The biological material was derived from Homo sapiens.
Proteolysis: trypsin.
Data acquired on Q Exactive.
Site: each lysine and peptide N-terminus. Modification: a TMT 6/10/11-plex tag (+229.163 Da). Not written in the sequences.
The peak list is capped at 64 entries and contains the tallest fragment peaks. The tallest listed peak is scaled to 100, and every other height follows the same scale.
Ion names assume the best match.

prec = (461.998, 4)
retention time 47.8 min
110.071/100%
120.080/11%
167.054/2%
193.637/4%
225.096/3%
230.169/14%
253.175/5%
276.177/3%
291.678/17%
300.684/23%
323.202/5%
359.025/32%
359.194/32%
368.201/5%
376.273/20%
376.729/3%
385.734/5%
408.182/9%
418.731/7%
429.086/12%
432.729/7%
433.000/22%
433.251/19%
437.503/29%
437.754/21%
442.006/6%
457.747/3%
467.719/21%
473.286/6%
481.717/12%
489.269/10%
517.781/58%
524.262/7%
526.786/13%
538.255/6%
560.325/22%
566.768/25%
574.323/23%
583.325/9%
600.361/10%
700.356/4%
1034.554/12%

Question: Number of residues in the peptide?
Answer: 11 residues long.

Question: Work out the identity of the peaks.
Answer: imm H = 110.071, imm F = 120.080, b1++ = 193.637, int. HS = 225.096, tag ion = 230.169, y3-H2O++ = 291.678, y3++ = 300.684, b4-H3PO4++ = 359.194, y1 = 376.273, y5-H2O++ = 376.729, y5++ = 385.734, b4++ = 408.182, b5-H3PO4++ = 432.729, p-H3PO4++++ = 437.503, p-H3PO4++++ 13C = 437.754, b5++ = 481.717, b6-H3PO4++ = 489.269, b7-H3PO4++ = 517.781, b6++ = 538.255, b7++ = 566.768, b8-H3PO4++ = 574.323, y3 = 600.361, b7-H3PO4 = 1034.554

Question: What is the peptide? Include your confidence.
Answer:
- RFS(ph)DFLGLHSK [almost certain]

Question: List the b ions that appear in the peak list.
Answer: b1, b4, b5, b6 and b7.